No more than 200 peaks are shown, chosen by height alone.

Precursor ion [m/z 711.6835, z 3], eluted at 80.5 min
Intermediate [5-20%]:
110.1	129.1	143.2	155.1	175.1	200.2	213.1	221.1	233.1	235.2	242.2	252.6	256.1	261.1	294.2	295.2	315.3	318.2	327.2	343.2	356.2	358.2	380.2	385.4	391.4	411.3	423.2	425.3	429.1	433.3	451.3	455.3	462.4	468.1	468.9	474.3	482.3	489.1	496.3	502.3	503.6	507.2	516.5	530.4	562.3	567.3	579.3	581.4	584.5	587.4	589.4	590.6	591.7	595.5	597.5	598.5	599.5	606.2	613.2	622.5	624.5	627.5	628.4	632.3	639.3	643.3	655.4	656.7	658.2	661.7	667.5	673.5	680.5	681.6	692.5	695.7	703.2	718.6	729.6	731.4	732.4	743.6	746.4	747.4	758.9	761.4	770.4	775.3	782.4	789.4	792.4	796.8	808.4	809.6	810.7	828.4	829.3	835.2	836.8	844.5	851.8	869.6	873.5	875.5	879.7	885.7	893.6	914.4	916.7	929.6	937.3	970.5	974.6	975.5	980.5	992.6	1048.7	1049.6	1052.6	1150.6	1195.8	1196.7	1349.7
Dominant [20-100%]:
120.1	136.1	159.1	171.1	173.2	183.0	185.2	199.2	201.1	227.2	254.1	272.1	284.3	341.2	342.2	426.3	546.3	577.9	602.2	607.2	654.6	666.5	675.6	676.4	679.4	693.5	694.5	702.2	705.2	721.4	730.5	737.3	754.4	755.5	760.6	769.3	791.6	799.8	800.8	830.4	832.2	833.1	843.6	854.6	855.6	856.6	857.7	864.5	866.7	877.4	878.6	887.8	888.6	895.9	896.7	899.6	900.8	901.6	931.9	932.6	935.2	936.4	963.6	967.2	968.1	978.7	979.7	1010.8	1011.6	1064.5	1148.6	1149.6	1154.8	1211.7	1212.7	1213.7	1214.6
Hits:
#1 LSAAQALEHPWFQFM[Oxidation]QGR: confident
Modified residues: oxidation on M15; Monoisotopic mass: 2132.0262 Da; Precursor mass error: +1.2 ppm; Matched intensity: 21%; Order not fixed by the main ion series: A4-Q5, L7-E8, P10-W11, Q16-G17
Fragment matches: 175.1 -> y1, 507.2 -> y4, 654.6 -> y5, 782.4 -> y6, 929.6 -> y7, 1212.7 -> y9, 607.2 -> y9^2+, 1349.7 -> y10, 675.6 -> y10^2+, 796.8 -> y12^2+, 832.2 -> y13^2+, 931.9 -> y15^2+, 967.2 -> y16^2+, 1010.8 -> y17^2+, 201.1 -> b2, 887.8 -> b15^2+, 173.2 -> a2, 254.1 -> b3-18 or y4^2+, 110.1 -> imm. H, 120.1 -> imm. F, 159.1 -> imm. W, 1213.7 -> y9 13C

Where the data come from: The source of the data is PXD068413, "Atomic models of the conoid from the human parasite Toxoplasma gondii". Sample source (organism): Toxoplasma gondii. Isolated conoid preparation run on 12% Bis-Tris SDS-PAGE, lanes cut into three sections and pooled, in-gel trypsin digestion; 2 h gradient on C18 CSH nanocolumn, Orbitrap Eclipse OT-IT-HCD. The proteins were cleaved with trypsin. The peptides were measured on Orbitrap Eclipse. Fragment masses are of low resolution, good to about 0.5 m/z.